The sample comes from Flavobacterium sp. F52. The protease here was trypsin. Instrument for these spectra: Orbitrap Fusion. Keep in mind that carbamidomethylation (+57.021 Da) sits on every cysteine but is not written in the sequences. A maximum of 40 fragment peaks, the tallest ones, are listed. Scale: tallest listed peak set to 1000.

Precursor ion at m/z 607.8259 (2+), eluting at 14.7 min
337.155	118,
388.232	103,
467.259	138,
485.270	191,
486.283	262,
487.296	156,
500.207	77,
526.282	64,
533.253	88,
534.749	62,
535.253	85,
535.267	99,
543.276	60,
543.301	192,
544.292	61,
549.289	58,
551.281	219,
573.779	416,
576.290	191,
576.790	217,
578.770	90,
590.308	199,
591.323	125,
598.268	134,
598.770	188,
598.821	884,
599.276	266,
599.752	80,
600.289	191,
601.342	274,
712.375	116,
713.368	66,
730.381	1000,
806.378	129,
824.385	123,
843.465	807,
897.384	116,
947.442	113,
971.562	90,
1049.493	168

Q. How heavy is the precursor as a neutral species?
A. 1213.637 Da, from (m/z − 1.00728) × 2.

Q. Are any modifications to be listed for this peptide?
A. Negative.

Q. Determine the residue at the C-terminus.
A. R, arginine.

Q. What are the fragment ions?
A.
- 388.232: y3
- 487.296: y4
- 601.342: y5
- 730.381: y6
- 843.465: y7
- 971.562: y8
- 486.283: y8++
- 543.301: y9++
- 485.270: b4
- 712.375: y6-H2O
- 467.259: b4-H2O
- 598.821: precursor-H2O++

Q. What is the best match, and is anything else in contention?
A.
1. ENKLENVNVR, probability 99%

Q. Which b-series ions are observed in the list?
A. b4.

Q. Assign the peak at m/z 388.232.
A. The peak at m/z 388.232 comes from y3, that is, the last 3 residues (NVR), charge 1+.

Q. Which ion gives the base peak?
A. Peak at m/z 730.381, assigned y6: the last 6 residues (ENVNVR), charge 1+.

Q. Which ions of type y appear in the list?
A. y3, y4, y5, y6, y7, y8 and y9.